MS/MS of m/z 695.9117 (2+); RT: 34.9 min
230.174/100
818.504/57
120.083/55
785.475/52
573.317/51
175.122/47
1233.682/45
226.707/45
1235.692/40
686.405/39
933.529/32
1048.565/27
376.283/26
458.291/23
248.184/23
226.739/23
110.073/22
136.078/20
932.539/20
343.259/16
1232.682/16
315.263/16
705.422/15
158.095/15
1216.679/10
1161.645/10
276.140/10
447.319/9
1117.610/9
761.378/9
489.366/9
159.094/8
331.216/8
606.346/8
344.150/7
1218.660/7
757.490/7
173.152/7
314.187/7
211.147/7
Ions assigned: 175.122 -> y1 | 331.216 -> y3 | 606.346 -> y5 | 705.422 -> y6 | 818.504 -> y7 | 933.529 -> y8 | 1048.565 -> y9 | 343.259 -> b1 | 458.291 -> b2 | 573.317 -> b3 | 686.405 -> b4 | 785.475 -> b5 | 932.539 -> b6 | 1117.610 -> b8 | 1216.679 -> b9 | 158.095 -> y1-NH3 | 314.187 -> y3-NH3 | 315.263 -> a1 | 757.490 -> a5 | 276.140 -> internal FQ | 344.150 -> internal N(+0.98)DL | 120.083 -> imm F | 230.174 -> whole tag
Proposed sequence: (+229.16)-IN(+0.98)DLVFQGVR, 0.99
Chemical formula: C60[13C]4H104N15[15N]O18 | Monoisotopic mass: 1389.7819 Da | Mass error: +19.4 ppm | Matched intensity: 66% | Bonds covered: 9 of 9 | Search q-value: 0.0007 | Neutral mass: 1389.809 Da | Order taken from the database: none

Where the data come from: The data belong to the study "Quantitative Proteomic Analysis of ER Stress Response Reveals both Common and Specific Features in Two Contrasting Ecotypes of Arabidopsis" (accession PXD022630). The sample was obtained from Arabidopsis thaliana. Experimental condition: material: whole seedlings. For digestion, trypsin was used. Tandem mass spectra were obtained on Q Exactive by means of HCD fragmentation.